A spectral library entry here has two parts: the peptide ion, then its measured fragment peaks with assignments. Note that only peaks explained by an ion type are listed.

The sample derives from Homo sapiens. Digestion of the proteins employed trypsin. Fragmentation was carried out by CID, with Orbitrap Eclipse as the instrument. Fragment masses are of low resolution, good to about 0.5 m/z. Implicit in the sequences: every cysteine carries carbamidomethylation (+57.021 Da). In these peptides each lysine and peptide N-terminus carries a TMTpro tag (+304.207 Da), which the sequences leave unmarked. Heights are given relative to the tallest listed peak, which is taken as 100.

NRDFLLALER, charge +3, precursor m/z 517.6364
175.06	15	y1
288.19	6	b2(2+)
345.73	32	b3(2+)
417.23	6	y3
475.84	6	b5(2+)
488.26	22	y4
511.80	8	p-H2O(3+)
532.35	11	b6(2+)
567.72	47	b7(2+)
601.40	24	y5
624.46	41	b8(2+)
673.37	11	b3-NH3
688.94	100	b9(2+)
714.45	9	y6
820.45	13	b4-NH3
861.54	20	y7
933.54	7	b5-NH3
976.52	6	y8
Estimated confidence: high

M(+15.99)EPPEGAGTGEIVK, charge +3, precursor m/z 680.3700
275.77	3	y2(2+)
451.37	100	y1
475.79	5	y6(2+)
550.41	48	y2
551.40	3	y2 isotope
660.45	3	b3-H2O
745.43	42	b12(2+)
1089.60	6	b8
1489.75	9	b12
1490.76	2	b12 isotope
Estimated confidence: high

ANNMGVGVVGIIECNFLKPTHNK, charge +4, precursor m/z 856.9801
376.34	10	b1
451.07	36	y5(2+) or y1
565.44	17	y2
604.35	44	b3
667.10	43	y6(2+)
735.45	26	b4
792.38	14	b5
793.52	65	y15(3+)
826.85	11	y16(3+)
891.53	38	b6
892.46	19	b6 isotope
900.53	46	y5
901.40	33	y5 isotope
934.31	24	y10(2+)
948.71	67	b7
998.46	16	y11(2+)
1047.42	17	b8 or b17(2+)
1055.39	81	y12(2+)
1140.36	100	y14(2+)
1146.61	25	b9
1189.97	49	y15(2+)
1263.68	21	b18(2+)
1316.64	10	b11
1429.81	20	b12
Estimated confidence: high

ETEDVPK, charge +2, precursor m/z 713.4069
434.33	36	b1
451.26	41	y1
548.45	82	y2
647.43	83	y3
648.60	9	y3 isotope
664.28	22	b3
704.47	60	p-H2O(2+)
779.32	96	b4
873.54	9	y5-H2O
878.55	100	b5
891.63	9	y5
992.57	25	y6
Estimated confidence: high